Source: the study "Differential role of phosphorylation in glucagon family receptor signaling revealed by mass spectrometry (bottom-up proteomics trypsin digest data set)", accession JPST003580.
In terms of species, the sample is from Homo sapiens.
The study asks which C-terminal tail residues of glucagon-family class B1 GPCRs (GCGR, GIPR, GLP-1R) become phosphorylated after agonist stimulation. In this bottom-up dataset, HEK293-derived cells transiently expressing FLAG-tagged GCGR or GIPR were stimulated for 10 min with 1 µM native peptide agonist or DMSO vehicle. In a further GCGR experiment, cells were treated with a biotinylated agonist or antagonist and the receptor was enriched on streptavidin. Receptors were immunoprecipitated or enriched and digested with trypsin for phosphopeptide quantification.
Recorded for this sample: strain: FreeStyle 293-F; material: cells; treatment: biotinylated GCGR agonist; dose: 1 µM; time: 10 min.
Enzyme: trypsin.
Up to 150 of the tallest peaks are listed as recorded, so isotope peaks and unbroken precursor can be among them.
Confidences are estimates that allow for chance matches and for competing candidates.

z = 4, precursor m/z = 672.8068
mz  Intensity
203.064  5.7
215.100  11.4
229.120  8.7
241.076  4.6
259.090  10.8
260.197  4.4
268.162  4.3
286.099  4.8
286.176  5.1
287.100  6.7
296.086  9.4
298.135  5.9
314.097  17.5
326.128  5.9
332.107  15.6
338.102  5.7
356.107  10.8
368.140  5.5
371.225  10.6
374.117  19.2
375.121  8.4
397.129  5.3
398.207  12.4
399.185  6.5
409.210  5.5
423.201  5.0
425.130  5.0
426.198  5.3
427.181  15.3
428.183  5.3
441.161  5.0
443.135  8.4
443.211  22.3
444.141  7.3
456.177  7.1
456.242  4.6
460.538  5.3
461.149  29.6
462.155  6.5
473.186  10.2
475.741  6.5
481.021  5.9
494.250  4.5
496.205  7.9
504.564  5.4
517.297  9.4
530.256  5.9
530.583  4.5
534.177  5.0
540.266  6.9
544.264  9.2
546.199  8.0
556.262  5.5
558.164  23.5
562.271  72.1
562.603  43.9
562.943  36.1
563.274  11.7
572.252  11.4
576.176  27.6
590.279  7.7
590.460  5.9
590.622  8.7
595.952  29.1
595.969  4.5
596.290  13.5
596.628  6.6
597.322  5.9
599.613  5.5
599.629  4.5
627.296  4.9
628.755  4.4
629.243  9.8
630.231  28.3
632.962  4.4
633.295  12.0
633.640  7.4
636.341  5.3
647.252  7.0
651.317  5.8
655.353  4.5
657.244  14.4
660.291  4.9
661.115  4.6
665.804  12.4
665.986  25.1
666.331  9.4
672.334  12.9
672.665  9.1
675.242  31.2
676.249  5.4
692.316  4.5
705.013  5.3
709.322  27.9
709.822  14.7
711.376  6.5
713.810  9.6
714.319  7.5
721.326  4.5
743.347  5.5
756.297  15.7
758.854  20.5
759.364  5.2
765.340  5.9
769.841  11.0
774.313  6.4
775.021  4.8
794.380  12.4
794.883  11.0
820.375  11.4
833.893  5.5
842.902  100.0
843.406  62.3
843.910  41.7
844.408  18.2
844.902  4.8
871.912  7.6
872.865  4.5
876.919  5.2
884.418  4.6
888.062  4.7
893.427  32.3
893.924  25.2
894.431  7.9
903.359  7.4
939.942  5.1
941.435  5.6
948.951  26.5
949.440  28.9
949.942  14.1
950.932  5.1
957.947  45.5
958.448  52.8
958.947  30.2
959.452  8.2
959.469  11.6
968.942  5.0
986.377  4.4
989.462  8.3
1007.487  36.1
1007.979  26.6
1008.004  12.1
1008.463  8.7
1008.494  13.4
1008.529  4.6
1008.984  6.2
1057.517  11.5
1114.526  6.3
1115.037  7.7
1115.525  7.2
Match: DSEEDVVETPAVSHDEHTH(cam)QEIK
Estimated confidence: leaning
Alternatives: DSEEDVVETPAVSHDEH(cam)THQEIK [doubtful]; DSEEDVVETPAVSH(cam)DEHTHQEIK [doubtful]
Positional isomers that this scan does not fully resolve.
From protein: Lipoamide acyltransferase component of branched-chain alpha-keto acid dehydrogenase complex, mitochondrial (DBT, P11182) | Precursor neutral mass: 2687.198 Da
Peak assignments for the first candidate: 260.20 y2; 517.30 y4; 711.38 y5; 665.80 y10++; 709.32 y11++; 758.85 y12++; 794.38 y13++; 842.90 y14++; 562.27 y14+++; 893.43 y15++; 595.95 y15+++; 957.95 y16++; 1007.49 y17++; 705.01 y18+++; 1114.53 y19++; 743.35 y19+++; 203.06 b2; 332.11 b3; 461.15 b4; 576.18 b5; 675.24 b6; 774.31 b7; 903.36 b8; 371.23 y3-H2O; 398.21 y6-NH3++; 833.89 y14-H2O++; 884.42 y15-H2O++; 948.95 y16-H2O++; 949.44 y16-NH3++; 314.10 b3-H2O; 443.14 b4-H2O; 558.16 b5-H2O; 756.30 b7-H2O; 647.25 a6; 215.10 int. DV; 229.12 int. VE; 259.09 int. EE; 268.16 int. PAV; 356.11 int. EED-H2O; 374.12 int. EED; 399.19 int. ETPA; 443.21 int. EDVV; 473.19 int. EEDV; 375.12 int. EED isotope; 462.16 b4 isotope; 562.60 y14+++ isotope; 596.29 y15+++ isotope; 596.63 y15+++ 2nd isotope; 676.25 b6 isotope; 709.82 y11++ isotope; 794.88 y13++ isotope; 843.41 y14++ isotope; 843.91 y14++ 2nd isotope; 844.41 y14++ 3rd isotope; 893.92 y15++ isotope; 894.43 y15++ 2nd isotope; 949.94 y16-NH3++ isotope; 958.45 y16++ isotope; 958.95 y16++ 2nd isotope; 959.45 y16++ 3rd isotope; 1115.04 y19++ isotope